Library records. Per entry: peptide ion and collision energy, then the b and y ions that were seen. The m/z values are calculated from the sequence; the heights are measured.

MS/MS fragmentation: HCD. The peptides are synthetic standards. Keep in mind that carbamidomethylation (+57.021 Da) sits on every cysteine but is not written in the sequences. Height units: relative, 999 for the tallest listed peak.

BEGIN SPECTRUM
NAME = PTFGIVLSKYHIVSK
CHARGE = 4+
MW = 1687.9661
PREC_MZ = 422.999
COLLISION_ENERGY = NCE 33
#ProductMz,Intensity,assignment
147.113,639,y1
199.108,235,b2
234.145,551,y2
333.213,358,y3
358.882,216,y9³⁺
403.198,999,b4
437.761,169,y7²⁺
446.297,183,y4
481.277,809,y8²⁺
516.282,681,b5
537.819,526,y9²⁺
583.356,311,y5
587.353,218,y10²⁺
615.350,157,b6
728.422,231,b13²⁺
746.420,506,y6
961.547,330,y8
END SPECTRUM

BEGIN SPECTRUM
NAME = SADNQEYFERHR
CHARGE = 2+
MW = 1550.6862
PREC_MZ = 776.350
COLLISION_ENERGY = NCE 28
#ProductMz,Intensity,assignment
175.119,302,y1
312.178,105,y2
454.230,58,y6²⁺
468.279,150,y3
639.802,999,y9²⁺
689.295,37,b11²⁺
697.316,116,y10²⁺
907.453,48,y6
1240.523,74,b10
1377.582,215,b11
END SPECTRUM

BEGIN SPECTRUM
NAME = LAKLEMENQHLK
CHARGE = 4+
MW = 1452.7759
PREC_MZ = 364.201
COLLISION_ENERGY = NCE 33
#ProductMz,Intensity,assignment
147.113,821,y1
185.128,60,b2
199.132,56,y3²⁺
260.197,524,y2
313.223,198,b3
320.182,46,y5²⁺
397.256,711,y3
423.892,53,y10³⁺
450.224,337,y7²⁺
514.745,83,y8²⁺
525.314,220,y4
571.287,89,y9²⁺
635.335,48,y10²⁺
639.357,731,y5
768.400,641,y6
899.440,999,y7
1028.483,396,y8
END SPECTRUM

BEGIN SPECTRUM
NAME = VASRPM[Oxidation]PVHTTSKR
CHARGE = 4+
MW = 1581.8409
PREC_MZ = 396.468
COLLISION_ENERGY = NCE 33
#ProductMz,Intensity,assignment
171.113,62,b2
175.119,256,y1
365.204,269,y6²⁺
390.246,109,y3
471.586,194,y12³⁺
491.294,370,y4
495.265,844,y13³⁺
496.261,101,b9²⁺
592.341,999,y5
729.400,523,y6
755.387,258,b7
828.469,74,y7
925.521,80,y8
END SPECTRUM

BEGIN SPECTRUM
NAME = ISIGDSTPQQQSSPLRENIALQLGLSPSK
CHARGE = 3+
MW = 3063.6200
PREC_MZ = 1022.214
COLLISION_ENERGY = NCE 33
#ProductMz,Intensity,assignment
147.113,129,y1
201.123,446,b2
234.145,107,y2
331.198,884,y3
371.229,47,b4
418.230,536,y4
486.256,88,b5
531.314,74,y5
573.288,24,b6
588.335,350,y6
674.336,50,b7
701.419,185,y7
763.438,47,y14²⁺
829.478,98,y8
868.507,164,y16²⁺
912.023,73,y17²⁺
942.562,101,y9
955.539,194,y18²⁺
1013.599,165,y10
1019.568,128,y19²⁺
1083.598,108,y20²⁺
1147.627,65,y21²⁺
1196.153,999,y22²⁺
1246.677,151,y23²⁺
1290.193,130,y24²⁺
1347.707,70,y25²⁺
1367.722,49,b26²⁺
1376.217,247,y26²⁺
1432.759,47,y27²⁺
END SPECTRUM

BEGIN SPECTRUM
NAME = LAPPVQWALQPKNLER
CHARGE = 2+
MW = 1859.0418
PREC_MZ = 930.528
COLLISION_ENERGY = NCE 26
#ProductMz,Intensity,assignment
175.119,10,y1
185.128,3,b2
282.181,2,b3
417.246,2,y3
478.302,3,b5
606.361,17,b6
691.881,3,y11²⁺
756.436,53,y6
789.941,4,y13²⁺
792.440,17,b7
838.468,999,y14²⁺
863.477,9,b8
873.986,20,y15²⁺
884.495,22,y7
976.561,10,b9
997.579,16,y8
1068.616,26,y9
1104.620,18,b10
1254.695,25,y10
1382.754,9,y11
1578.875,8,y13
1685.937,2,b15
END SPECTRUM

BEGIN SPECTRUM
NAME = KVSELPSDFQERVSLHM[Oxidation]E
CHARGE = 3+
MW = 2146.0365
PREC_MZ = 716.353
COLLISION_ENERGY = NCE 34
#ProductMz,Intensity,assignment
148.060,128,y1
228.171,388,b2
295.096,999,y2
315.203,133,b3
432.155,602,y3
444.245,125,b4
545.239,86,y4
557.329,346,b5
566.288,44,b10²⁺
572.774,60,y9²⁺
632.271,115,y5
646.309,194,y10²⁺
703.822,58,y11²⁺
708.859,24,b12²⁺
731.339,107,y6
758.394,25,b13²⁺
795.865,891,y13²⁺
801.910,145,b14²⁺
852.406,210,y14²⁺
856.441,106,b8
858.452,281,b15²⁺
887.440,106,y7
916.928,40,y15²⁺
926.981,100,b16²⁺
960.444,227,y16²⁺
1009.978,45,y17²⁺
1016.483,76,y8
1131.568,199,b10
1144.542,54,y9
1260.611,28,b11
1291.610,42,y10
END SPECTRUM

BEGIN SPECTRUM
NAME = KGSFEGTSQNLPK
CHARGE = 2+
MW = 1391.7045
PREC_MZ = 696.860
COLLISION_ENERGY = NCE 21
#ProductMz,Intensity,assignment
147.113,34,y1
186.124,47,b2
244.166,999,y2
357.250,64,y3
420.224,40,b4
471.293,45,y4
518.738,80,b10²⁺
549.267,173,b5
575.280,72,b11²⁺
623.807,47,b12²⁺
686.383,59,y6
707.336,68,b7
844.452,206,y8
922.427,47,b9
973.495,63,y9
1036.469,115,b10
1120.563,39,y10
1149.553,867,b11
1207.595,53,y11
1264.617,231,y12
END SPECTRUM